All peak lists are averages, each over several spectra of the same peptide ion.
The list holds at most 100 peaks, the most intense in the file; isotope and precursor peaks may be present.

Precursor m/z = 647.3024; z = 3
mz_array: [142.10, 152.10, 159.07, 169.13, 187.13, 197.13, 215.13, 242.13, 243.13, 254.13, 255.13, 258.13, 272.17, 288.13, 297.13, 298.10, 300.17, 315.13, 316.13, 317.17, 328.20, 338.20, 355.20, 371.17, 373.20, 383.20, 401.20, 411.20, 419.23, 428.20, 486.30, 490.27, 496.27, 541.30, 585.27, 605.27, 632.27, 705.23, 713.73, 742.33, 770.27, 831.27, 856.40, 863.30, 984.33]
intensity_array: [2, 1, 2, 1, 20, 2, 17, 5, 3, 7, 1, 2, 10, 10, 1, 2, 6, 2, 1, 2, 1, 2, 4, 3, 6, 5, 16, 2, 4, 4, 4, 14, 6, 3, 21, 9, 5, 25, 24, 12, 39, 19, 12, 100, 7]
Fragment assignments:
* 187.13 = a2
* 197.13 = b2-H2O
* 215.13 = b2
* 272.17 = y2 or b3
* 373.20 = a4
* 383.20 = b4-H2O
* 401.20 = b4
* 419.23 = y3
* 486.30 = a5
* 490.27 = y4
* 496.27 = b5-H2O
* 585.27 = y10++
* 605.27 = y5
* 705.23 = y12-NH3++ or y12-H2O++
* 713.73 = y12++
* 742.33 = y6
* 770.27 = y13++
* 856.40 = y7
* 863.30 = y15++
* 984.33 = y8
Rank 1: LTGELQEGQQNHDAM[+15.9949]PR, near certain, 99%
Modified residues: oxidation on M15 | Chemical formula: C78H126N26O30S | Share of listed intensity explained: 79% | Bond coverage: 10 of 16 | Protein match: Golgi integral membrane protein 4 (Golim4, Q5BJK8) | Residues: 248-264 | Protein's organism: Rattus norvegicus | Residues whose order the peaks leave open: L1-T2, G3-E4, Q6-E7, G8-Q9, M15-R17

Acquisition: organism=Rattus norvegicus. Fragmented by CID. MS2 resolution: low (0.5 m/z tolerance).